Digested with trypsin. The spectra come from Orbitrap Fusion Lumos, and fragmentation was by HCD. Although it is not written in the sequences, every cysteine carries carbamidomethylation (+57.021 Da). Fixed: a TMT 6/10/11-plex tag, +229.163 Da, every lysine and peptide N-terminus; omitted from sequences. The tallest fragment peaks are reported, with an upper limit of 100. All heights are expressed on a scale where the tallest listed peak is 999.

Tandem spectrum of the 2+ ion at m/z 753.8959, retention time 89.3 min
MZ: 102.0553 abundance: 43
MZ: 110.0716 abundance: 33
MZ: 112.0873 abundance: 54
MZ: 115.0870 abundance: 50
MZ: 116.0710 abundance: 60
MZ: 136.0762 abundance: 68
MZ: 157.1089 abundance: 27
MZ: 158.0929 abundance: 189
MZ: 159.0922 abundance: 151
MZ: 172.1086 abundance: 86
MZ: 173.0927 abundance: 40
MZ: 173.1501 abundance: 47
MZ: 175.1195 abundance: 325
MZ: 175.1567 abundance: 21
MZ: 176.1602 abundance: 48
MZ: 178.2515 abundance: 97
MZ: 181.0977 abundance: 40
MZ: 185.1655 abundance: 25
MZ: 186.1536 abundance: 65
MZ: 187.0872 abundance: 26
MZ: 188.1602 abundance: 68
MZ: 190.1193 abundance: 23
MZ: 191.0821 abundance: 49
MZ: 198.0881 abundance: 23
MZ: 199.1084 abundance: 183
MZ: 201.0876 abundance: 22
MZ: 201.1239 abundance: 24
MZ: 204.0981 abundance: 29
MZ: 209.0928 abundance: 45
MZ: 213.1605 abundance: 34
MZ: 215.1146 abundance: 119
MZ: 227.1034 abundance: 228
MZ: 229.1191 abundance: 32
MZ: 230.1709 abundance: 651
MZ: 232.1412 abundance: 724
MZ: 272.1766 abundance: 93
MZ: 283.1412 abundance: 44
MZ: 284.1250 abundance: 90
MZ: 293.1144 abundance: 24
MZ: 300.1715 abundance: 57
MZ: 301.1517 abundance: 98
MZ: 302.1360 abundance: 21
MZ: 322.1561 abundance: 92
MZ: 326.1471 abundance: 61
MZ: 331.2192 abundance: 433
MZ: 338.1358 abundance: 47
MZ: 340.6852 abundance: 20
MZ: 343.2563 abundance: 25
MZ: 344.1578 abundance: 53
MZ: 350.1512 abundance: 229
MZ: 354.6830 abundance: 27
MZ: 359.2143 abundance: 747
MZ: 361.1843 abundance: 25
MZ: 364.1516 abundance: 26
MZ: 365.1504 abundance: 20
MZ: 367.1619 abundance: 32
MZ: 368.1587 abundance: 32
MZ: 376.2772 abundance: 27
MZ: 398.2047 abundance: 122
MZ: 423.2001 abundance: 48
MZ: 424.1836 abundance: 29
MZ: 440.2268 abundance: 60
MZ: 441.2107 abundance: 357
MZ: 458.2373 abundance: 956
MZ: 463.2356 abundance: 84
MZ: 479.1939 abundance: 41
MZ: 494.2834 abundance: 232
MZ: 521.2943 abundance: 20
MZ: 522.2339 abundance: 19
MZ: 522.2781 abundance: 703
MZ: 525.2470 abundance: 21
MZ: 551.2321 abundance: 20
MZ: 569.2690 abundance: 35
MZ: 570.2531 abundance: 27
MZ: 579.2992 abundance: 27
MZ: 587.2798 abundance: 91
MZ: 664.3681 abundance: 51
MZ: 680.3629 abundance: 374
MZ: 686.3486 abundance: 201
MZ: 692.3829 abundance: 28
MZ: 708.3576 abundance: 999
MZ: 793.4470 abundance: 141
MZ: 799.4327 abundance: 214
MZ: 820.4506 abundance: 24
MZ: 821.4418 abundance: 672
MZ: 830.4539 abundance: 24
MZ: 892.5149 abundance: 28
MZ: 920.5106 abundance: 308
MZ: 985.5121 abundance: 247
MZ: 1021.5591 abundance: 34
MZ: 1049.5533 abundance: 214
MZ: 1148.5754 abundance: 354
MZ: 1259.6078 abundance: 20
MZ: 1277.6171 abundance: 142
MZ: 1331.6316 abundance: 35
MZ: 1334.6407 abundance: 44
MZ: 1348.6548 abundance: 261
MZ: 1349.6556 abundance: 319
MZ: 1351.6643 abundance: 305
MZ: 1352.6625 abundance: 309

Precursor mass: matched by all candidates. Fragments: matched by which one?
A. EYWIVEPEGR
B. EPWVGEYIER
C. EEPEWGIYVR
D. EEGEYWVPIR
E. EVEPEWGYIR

EYWIVEPEGR, option A.

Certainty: confident, 99%
Assignments:
102.0553  immonium E
112.0873  immonium R-17
136.0762  immonium Y
157.1089  y1-18
158.0929  y1-17
159.0922  immonium W
175.1195  y1
185.1655  int. IV-28
199.1084  int. EP-28
201.1239  int. VE-28
209.0928  int. EP-18
213.1605  int. IV
215.1146  y2-17
227.1034  int. EP
229.1191  int. VE
230.1709  tag ion
232.1412  y2
272.1766  int. WI-28
284.1250  int. PEG
300.1715  int. WI
322.1561  int. YW-28
331.2192  a1
344.1578  y3-17
350.1512  int. YW
359.2143  b1
361.1843  y3
440.2268  y4-18
441.2107  y4-17
458.2373  y4
463.2356  int. YWI
494.2834  a2
522.2781  b2
569.2690  y5-18
570.2531  y5-17
587.2798  y5
680.3629  a3
686.3486  y6
708.3576  b3
793.4470  a4
799.4327  y7
821.4418  b4
892.5149  a5
920.5106  b5
985.5121  y8
1021.5591  a6
1049.5533  b6
1148.5754  y9